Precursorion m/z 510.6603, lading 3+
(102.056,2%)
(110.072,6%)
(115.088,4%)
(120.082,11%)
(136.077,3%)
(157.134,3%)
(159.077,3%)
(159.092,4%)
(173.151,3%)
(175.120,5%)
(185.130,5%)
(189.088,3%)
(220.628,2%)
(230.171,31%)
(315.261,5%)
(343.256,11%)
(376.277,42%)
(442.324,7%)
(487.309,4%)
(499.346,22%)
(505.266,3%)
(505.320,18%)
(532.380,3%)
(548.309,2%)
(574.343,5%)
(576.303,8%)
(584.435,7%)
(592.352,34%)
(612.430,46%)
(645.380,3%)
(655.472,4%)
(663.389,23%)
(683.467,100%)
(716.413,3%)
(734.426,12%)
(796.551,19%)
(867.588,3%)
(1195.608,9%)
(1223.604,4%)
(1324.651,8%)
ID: [TMT6plex]-IVGLALAASEK[TMT6plex], probability 0.99
Monoisotopic mass: 1528.9594 Da
Matched intensity: 84%
Backbone bonds with an ion: 10 of 10
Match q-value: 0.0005
Species: Cupriavidus necator
Precursor neutral mass: 1528.959 Da
Order not fixed by the main ion series: none
Fragment assignments:
ion	m/z
b5	683.467
b4	612.430
y1	376.277
y3	592.352
tag ion	230.171
y4	663.389
b3	499.346
b6	796.551
y2	505.320
y5	734.426
b1	343.256
b2	442.324
a4	584.435
a1	315.261
y3-18	574.343
LA internal	185.130
a5	655.472
y2-18	487.309
LA-28 internal	157.134
y4-18	645.380
y5-18	716.413
b7	867.588
AS internal	159.077
E immonium	102.056

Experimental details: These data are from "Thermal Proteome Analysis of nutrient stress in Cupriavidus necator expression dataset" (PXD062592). The sample originates from Cupriavidus necator H16. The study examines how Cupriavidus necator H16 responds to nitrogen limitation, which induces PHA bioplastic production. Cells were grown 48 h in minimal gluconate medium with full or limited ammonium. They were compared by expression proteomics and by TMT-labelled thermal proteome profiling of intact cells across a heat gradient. Sample conditions: strain: H16; material: cells. The protein sample was treated with trypsin for digestion. Tandem mass spectra were obtained on Q Exactive. Where isotope peaks gave a fragment's charge, it was converted to its singly charged m/z.